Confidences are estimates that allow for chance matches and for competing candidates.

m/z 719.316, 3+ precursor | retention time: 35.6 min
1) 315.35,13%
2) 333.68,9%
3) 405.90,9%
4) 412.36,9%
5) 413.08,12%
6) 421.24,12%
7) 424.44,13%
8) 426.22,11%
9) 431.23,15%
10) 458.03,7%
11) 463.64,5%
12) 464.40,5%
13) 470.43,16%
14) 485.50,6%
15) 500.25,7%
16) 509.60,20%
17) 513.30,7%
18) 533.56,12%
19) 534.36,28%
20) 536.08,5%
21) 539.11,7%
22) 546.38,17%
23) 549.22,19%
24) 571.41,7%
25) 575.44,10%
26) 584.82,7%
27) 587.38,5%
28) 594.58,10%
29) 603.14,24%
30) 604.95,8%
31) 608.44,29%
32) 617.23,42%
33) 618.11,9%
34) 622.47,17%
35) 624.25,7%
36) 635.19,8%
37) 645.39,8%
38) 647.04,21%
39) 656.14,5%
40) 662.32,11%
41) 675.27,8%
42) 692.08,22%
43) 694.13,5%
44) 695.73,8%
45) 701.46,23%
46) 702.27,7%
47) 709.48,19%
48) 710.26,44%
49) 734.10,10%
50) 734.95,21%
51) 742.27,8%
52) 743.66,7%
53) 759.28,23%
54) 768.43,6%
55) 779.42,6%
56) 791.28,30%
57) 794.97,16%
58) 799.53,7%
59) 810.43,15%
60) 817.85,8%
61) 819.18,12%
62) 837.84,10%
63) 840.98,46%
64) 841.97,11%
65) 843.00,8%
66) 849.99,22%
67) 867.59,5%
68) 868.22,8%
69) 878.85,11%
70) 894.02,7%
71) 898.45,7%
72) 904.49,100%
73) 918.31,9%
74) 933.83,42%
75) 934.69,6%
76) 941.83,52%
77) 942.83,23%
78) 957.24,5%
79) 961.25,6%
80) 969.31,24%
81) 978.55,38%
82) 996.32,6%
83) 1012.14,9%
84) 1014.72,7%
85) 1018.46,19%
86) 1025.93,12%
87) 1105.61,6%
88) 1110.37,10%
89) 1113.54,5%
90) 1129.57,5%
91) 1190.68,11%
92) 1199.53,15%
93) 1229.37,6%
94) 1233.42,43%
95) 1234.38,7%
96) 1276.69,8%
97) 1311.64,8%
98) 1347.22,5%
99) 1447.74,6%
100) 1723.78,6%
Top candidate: TVAWYDNEYGFTC[Carbamidomethyl]QM[Oxidation]VR
Confidence: 0.99
Mods: carbamidomethylation on C13 and oxidation on M15; Formula: C95H134N24O30S2; Calculated monoisotopic mass: 2154.9139 Da; Explained intensity: 27%; Bond coverage: 9 of 16; Taxon: Lactiplantibacillus plantarum; Measured neutral mass: 2154.926 Da; Residues whose order the peaks leave open: T1-V2, A3-W4, D6-G10, V16-R17
Explained peaks: {"b15^2": 941.83, "y13-H2O^2": 840.98, "y14-H2O^2": 933.83, "y15^2": 978.55, "y15-H2O^2": 969.31, "b5-H2O": 603.14, "y12-H2O^2": 759.28, "y13^2": 849.99, "y5": 709.48, "y4": 549.22, "y6": 810.43, "b10": 1199.53, "y3": 421.24, "y6^2": 405.90, "b14^2": 868.22, "b4": 458.03, "y12^2": 768.43, "b12": 1447.74, "y7": 957.24}

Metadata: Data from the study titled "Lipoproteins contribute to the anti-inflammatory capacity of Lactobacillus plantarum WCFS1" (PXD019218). Sample origin: Lactiplantibacillus plantarum WCFS1. Sample details: strain: WCFS1; material: culture supernatant proteins; medium: chemically defined medium; extract: TCA precipitation, SDS-PAGE gel slices; genotype: lgt deletion mutant; fraction: gel slice 1. Enzyme: trypsin. Precursors were fragmented using CID; instrument: LTQ Orbitrap. The fragment scans are low resolution (about ±0.5 m/z).